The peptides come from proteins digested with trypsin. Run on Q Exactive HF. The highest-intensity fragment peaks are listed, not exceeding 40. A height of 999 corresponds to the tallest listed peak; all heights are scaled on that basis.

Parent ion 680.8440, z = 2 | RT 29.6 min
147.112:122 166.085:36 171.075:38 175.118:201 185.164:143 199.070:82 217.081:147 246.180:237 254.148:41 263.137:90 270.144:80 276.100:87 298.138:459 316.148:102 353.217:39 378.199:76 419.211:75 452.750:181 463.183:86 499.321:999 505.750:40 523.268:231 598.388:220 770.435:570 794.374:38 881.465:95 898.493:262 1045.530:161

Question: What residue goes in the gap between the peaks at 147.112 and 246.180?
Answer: Spacing 99.068 -> valine (V), residue mass 99.068.

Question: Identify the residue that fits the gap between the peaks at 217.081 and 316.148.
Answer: Delta = 99.067; match: valine (V) (residue mass 99.068).

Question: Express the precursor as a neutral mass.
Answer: 1359.673 Da, i.e. (m/z − 1.00728) × 2.

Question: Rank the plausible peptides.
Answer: DTVM[Oxidation]QGDVPGVVK
Est. probability: 0.99

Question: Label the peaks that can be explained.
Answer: y1 147.112, y2 246.180, y5 499.321, y6 598.388, y8 770.435, y9 898.493, y10 1045.530, y10++ 523.268, b2 217.081, b3 316.148, b4 463.183, y9-NH3 881.465, b2-H2O 199.070, b3-H2O 298.138, VPG internal 254.148, M[Oxidation]Q internal 276.100, VPGV internal 353.217

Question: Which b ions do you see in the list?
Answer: b2, b3 and b4.

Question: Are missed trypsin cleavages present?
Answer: The peptide contains none.

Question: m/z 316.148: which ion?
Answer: m/z 316.148: b3, the first 3 residues (DTV), charge 1+.

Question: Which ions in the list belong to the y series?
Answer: y1, y2, y5, y6, y8, y9 and y10.